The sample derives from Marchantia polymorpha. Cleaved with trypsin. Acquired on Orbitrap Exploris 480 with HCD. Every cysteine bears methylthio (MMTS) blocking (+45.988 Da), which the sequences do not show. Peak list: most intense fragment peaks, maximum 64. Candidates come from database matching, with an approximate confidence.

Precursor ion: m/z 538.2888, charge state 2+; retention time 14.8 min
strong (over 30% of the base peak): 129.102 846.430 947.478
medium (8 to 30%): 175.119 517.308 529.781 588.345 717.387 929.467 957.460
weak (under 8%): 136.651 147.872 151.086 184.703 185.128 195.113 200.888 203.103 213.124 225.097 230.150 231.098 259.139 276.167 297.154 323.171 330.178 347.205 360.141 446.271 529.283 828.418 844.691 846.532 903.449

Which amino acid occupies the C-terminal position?
R, arginine.

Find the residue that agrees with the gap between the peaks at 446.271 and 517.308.
Between the peaks lies a gap of 71.037, matching alanine (A), for which the residue mass is 71.037.

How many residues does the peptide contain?
Length: 10 residues.

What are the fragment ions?
175.119  y1 +R
276.167  y2 +T
347.205  y3 +A
446.271  y4 +V
517.308  y5 +A
588.345  y6 +A
717.387  y7 +E
846.430  y8 +E
947.478  y9 +T
230.150  b2 +KT
259.139  y2-NH3
330.178  y3-NH3
828.418  y8-H2O
929.467  y9-H2O
213.124  b2-NH3
529.283  p-H2O^2+
529.781  p-NH3^2+
203.103  TE-CO internal
231.098  TE internal
360.141  TEE internal

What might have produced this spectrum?
KTEEAAVATR, probability 0.99